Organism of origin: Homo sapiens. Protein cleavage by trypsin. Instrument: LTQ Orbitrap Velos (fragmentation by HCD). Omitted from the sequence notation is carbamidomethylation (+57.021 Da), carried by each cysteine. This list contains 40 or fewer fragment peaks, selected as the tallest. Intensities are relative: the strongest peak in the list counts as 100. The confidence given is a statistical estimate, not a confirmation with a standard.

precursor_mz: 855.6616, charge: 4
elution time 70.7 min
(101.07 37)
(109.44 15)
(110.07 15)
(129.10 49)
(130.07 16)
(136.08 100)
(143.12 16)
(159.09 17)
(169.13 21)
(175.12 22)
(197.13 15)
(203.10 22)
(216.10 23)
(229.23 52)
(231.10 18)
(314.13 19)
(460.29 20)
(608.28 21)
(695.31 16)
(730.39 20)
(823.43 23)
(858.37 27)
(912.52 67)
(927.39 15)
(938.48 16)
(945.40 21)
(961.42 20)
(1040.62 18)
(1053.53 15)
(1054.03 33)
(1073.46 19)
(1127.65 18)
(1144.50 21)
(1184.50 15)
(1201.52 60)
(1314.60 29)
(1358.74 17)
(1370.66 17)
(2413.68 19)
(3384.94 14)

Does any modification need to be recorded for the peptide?
No.

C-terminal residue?
R (arginine).

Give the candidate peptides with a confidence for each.
#1 VEHNQSYSQAGITETEWTSGSSKGGPLQALTR [90%]

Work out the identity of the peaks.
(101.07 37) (imm. Q)
(109.44 15) (?)
(110.07 15) (imm. H)
(129.10 49) (?)
(130.07 16) (?)
(136.08 100) (imm. Y)
(143.12 16) (?)
(159.09 17) (imm. W)
(169.13 21) (?)
(175.12 22) (y1)
(197.13 15) (?)
(203.10 22) (int. TE-CO)
(216.10 23) (int. QS)
(229.23 52) (?)
(231.10 18) (int. TE)
(314.13 19) (?)
(460.29 20) (y4)
(608.28 21) (b5)
(695.31 16) (b6)
(730.39 20) (y15^2+)
(823.43 23) (y16^2+)
(858.37 27) (b7)
(912.52 67) (y9)
(927.39 15) (b8-H2O)
(938.48 16) (y18^2+)
(945.40 21) (b8)
(961.42 20) (?)
(1040.62 18) (y10)
(1053.53 15) (y20^2+)
(1054.03 33) (y20^2+ isotope)
(1073.46 19) (b9)
(1127.65 18) (y11)
(1144.50 21) (b10)
(1184.50 15) (b11-NH3)
(1201.52 60) (b11)
(1314.60 29) (b12)
(1358.74 17) (y14)
(1370.66 17) (?)
(2413.68 19) (?)
(3384.94 14) (?)

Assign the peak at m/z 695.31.
The ion observed at m/z 695.31 is b6. It represents the first 6 residues (VEHNQS), charge 1+.

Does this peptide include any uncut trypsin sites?
1 (after K23).